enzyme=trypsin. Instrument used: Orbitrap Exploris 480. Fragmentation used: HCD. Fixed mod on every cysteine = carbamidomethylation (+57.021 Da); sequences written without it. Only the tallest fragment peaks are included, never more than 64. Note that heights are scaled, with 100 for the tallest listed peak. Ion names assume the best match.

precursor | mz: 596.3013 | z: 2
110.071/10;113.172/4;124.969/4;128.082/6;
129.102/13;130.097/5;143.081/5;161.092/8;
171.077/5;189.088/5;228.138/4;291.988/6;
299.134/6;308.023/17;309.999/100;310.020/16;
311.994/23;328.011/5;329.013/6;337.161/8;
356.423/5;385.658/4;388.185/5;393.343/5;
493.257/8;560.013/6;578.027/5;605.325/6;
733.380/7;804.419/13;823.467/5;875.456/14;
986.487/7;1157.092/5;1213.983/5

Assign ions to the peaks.
605.325 is y5, 733.380 is y6 +Q, 804.419 is y7 +A, 875.456 is y8 +A, 189.088 is b2 +TS, 388.185 is b4 +QA, 129.102 is y1-18, 986.487 is y9-17, 493.257 is y9-18^2, 171.077 is b2-18, 299.134 is b3-18, 161.092 is a2

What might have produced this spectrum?
TSQAAQTTQQK (almost certain)

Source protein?
Late embryogenesis abundant protein 76 (P13934, Brassica napus), residues 61 to 71; it is shared, with other genes numbering 10.

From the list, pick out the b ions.
b2 and b4.

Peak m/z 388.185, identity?
The ion observed at m/z 388.185 is b4. It represents the first 4 residues (TSQA), charge 1+.